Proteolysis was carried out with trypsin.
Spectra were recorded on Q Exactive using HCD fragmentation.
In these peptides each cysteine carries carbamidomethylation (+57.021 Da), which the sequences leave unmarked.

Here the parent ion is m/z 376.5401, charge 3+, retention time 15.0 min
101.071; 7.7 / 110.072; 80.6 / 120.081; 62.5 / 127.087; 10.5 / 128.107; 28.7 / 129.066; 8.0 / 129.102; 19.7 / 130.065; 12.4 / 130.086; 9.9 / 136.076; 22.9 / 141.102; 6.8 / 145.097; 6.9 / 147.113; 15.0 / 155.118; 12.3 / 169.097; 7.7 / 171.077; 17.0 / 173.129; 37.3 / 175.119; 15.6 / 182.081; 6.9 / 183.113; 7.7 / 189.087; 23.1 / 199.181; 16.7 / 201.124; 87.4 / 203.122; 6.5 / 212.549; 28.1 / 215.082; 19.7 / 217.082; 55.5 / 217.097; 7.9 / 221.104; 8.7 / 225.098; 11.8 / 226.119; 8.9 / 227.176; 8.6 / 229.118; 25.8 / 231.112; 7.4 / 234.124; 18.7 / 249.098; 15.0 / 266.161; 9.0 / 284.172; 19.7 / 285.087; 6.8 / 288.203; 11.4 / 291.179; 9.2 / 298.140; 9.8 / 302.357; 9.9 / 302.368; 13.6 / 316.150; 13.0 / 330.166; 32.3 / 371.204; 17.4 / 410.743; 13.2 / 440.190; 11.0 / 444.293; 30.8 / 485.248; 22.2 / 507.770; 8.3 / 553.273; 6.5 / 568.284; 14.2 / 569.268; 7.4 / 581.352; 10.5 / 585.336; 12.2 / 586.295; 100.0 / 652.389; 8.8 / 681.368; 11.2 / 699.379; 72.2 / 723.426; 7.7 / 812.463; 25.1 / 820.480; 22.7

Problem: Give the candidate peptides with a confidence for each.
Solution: VTDLLTNSHK
Assignment confidence: high, 99%
Other possibilities: none close

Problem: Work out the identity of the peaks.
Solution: 147.113 y1, 284.172 y2, 371.204 y3, 485.248 y4, 586.295 y5, 699.379 y6, 812.463 y7, 201.124 b2, 316.150 b3, 129.102 y1-H2O, 130.086 y1-NH3, 266.161 y2-H2O, 234.124 y4-H2O 2+, 568.284 y5-H2O, 569.268 y5-NH3, 681.368 y6-H2O, 183.113 b2-H2O, 298.140 b3-H2O, 173.129 a2, 189.087 TD-CO internal, 199.181 LL-CO internal, 217.082 TD internal, 225.098 SH internal, 227.176 LL internal, 229.118 DL internal, 330.166 TDL internal, 440.190 TNSH internal, 110.072 imm H

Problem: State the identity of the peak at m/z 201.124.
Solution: Peak m/z 201.124 -> b2: the first 2 residues (VT), charge 1+.

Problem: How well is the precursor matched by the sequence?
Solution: With a calculated m/z of 376.5400, the error comes to +0.2 ppm.

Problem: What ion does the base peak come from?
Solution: Assignment for m/z 586.295: y5, i.e. the last 5 residues (TNSHK), charge 1+.